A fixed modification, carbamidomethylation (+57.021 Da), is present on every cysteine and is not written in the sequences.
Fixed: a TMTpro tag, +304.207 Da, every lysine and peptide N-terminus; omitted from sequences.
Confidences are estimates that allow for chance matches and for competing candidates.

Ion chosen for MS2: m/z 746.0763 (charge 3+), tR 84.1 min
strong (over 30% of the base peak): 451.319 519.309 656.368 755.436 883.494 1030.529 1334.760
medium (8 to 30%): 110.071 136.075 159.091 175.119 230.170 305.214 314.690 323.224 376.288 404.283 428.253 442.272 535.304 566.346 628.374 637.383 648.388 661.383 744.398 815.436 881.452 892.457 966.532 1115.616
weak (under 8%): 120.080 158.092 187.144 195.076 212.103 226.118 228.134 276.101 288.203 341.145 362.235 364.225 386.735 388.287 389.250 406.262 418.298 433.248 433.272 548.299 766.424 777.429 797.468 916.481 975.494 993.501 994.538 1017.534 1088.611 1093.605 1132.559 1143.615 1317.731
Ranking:
1) VDHVQM[+15.9949]IVLDEADK | confident
PTMs: oxidation on M6 | Share of listed intensity explained: 57% | Cleavages seen: 13 of 13 | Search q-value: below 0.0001 | Measured neutral mass: 2235.207 Da | Order not fixed by the main ion series: none
Peak assignments:
b3	656.368
b5	883.494
b6	1030.529
b2	519.309
b4	755.436
y1	451.319
b6-CH4SO	966.532
cleaved tag	305.214
imm(H)	110.071
b1	404.283
y3	637.383
y2	566.346
a1	376.288
y5	881.452
a3	628.374
a7	1115.616
y6	994.538
b7	1143.615
b5-H2O^2+	433.248
y7	1093.605
QM[+15.9949] internal	276.101
VQ internal	228.134
y4	766.424

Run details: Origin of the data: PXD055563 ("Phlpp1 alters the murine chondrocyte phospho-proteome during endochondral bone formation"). Source species: Mus musculus. Sample details: material: chondrocytes; extract: total protein (unenriched); fraction: 09. The peptides come from proteins digested with trypsin. MS instrument: Orbitrap Fusion Lumos.